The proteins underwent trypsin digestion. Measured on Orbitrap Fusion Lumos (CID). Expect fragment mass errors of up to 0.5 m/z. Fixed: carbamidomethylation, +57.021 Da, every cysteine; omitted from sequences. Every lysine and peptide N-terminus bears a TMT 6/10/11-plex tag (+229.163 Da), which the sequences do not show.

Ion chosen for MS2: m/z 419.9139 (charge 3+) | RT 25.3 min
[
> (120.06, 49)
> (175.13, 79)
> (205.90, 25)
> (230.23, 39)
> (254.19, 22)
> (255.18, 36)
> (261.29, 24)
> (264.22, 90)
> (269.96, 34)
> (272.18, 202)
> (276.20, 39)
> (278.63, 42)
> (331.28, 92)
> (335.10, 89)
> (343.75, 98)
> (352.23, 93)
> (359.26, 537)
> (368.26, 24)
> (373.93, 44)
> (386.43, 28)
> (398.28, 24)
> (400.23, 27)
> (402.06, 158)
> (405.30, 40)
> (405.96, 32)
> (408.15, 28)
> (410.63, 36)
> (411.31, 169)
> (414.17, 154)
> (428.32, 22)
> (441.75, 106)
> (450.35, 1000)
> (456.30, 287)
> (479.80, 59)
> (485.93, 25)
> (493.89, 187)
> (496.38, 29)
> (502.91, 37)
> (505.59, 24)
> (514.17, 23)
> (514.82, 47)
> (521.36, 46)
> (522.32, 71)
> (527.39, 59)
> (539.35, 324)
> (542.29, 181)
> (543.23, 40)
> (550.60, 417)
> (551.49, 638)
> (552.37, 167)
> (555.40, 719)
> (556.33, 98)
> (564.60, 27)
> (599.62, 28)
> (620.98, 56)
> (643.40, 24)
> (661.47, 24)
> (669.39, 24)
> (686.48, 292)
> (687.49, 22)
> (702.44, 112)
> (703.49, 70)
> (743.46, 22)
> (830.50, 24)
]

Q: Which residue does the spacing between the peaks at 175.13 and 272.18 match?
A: The observed gap, 97.05, agrees with the residue mass of proline (P), 97.05.

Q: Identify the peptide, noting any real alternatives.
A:
  EPVFQRPR, probability 99%

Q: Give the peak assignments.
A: imm. F (120.06), y1 (175.13), y2-H2O (254.19), y2-NH3 (255.18), y2 (272.18), a1 (331.28), b1 (359.26), y6^2 (402.06), y3-NH3 (411.31), precursor-H2O^3 (414.17), y7^2 (450.35), b2 (456.30), b6^2 (493.89), a3 (527.39), y4-NH3 (539.35), b7^2 (542.29), b3 (555.40), b4 (702.44), b5 (830.50)

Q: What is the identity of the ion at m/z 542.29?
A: That peak, m/z 542.29, is b7^2: the first 7 residues (EPVFQRP), charge 2+.

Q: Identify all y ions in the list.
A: y1, y2, y6 and y7.

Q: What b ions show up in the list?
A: b1, b2, b3, b4, b5, b6 and b7.

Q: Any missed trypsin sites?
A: None.